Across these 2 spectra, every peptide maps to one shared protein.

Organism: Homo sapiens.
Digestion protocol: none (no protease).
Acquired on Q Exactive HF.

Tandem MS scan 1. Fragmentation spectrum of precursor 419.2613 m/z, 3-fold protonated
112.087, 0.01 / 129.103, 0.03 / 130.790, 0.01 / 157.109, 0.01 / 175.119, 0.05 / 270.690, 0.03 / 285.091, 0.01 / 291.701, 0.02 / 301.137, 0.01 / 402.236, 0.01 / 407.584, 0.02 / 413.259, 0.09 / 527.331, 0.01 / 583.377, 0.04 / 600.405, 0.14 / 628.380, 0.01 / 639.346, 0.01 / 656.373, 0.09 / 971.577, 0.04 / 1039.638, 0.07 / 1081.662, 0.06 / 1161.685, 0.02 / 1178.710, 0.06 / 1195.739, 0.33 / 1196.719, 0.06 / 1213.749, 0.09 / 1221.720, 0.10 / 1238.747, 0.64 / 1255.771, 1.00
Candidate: KRLEELRRR, 0.99
Peak identities: 112.087 imm(R-17), 157.109 y1-18, 175.119 y1, 413.259 prec-18^3, 527.331 b4, 583.377 y4-17, 600.405 y4, 628.380 a5, 639.346 b5-17, 656.373 b5, 971.577 y7, 1081.662 b8, 1255.771 prec

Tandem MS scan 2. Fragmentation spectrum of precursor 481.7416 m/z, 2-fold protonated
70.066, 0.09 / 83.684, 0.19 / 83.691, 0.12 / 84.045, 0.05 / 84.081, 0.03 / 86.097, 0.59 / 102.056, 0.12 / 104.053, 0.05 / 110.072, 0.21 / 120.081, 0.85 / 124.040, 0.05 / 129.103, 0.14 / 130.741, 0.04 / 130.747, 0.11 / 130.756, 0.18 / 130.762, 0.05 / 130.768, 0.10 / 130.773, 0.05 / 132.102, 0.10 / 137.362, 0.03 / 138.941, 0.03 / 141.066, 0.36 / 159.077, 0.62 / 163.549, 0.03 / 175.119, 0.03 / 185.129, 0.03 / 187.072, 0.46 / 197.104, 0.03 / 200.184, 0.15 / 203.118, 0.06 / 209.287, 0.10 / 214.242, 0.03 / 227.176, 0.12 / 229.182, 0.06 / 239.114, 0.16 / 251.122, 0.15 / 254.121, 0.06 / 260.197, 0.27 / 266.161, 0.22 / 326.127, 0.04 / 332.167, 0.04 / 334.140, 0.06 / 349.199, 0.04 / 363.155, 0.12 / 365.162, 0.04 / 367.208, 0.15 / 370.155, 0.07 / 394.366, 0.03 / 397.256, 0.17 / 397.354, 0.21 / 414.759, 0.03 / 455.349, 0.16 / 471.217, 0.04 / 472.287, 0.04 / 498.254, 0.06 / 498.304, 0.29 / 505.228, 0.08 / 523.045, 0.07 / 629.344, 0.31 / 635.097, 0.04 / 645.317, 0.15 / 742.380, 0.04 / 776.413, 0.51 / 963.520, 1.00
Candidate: GEFMTHKL, 0.99
Peak identities: 84.045 imm(E-18), 84.081 imm(K-17), 86.097 imm(L/I), 102.056 imm(E), 104.053 imm(M), 110.072 imm(H), 120.081 imm(F), 132.102 y1, 159.077 a2, 187.072 b2, 239.114 internal-TH, 260.197 y2, 266.161 internal-HK, 334.140 b3, 349.199 internal-THK-18, 367.208 internal-THK, 370.155 internal-MTH, 397.256 y3, 498.304 y4, 629.344 y5, 776.413 y6

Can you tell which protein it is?
Caldesmon (CALD1, Q05682).

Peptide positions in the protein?
GEFMTHKL (496-503), KRLEELRRR (534-542).

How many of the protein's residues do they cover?
Coverage 2% (17/793 residues).